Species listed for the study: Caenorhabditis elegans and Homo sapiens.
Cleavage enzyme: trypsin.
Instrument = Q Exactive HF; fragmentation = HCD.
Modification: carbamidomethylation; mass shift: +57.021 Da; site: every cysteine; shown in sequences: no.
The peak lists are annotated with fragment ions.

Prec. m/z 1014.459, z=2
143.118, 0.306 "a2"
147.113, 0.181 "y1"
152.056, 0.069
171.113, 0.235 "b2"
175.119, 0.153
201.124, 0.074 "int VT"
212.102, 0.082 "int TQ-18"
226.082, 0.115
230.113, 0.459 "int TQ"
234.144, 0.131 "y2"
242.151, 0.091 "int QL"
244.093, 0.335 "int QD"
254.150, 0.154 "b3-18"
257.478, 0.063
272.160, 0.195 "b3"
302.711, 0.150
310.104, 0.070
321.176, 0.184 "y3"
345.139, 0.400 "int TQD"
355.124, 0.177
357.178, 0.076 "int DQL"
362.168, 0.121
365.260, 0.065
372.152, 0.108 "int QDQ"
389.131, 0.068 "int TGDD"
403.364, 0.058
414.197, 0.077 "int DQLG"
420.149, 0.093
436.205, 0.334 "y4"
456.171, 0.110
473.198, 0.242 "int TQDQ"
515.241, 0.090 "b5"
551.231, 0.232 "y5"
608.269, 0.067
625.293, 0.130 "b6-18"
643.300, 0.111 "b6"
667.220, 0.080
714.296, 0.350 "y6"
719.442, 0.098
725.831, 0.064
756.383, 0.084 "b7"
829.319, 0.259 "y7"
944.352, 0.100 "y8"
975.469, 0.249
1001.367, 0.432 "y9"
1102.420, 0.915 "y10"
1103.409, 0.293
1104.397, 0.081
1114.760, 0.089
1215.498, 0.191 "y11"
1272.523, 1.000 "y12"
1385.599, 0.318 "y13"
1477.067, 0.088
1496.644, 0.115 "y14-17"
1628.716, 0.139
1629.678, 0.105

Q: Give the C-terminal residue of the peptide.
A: Lysine, i.e. K.

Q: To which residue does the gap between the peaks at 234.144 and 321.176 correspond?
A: Subtraction gives 87.032, which matches the residue mass of serine (S) (87.032).

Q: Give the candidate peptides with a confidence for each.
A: AVTQDQLGITGDDYDDSSK
P(correct): 99%
Other candidates: none found

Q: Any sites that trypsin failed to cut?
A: No missed sites.

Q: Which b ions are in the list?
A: b2, b3, b5, b6 and b7.

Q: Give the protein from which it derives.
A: Actin-depolymerizing factor 1, isoforms a/b (F53E2.2, Q07750, Caenorhabditis elegans), residues 42 to 60.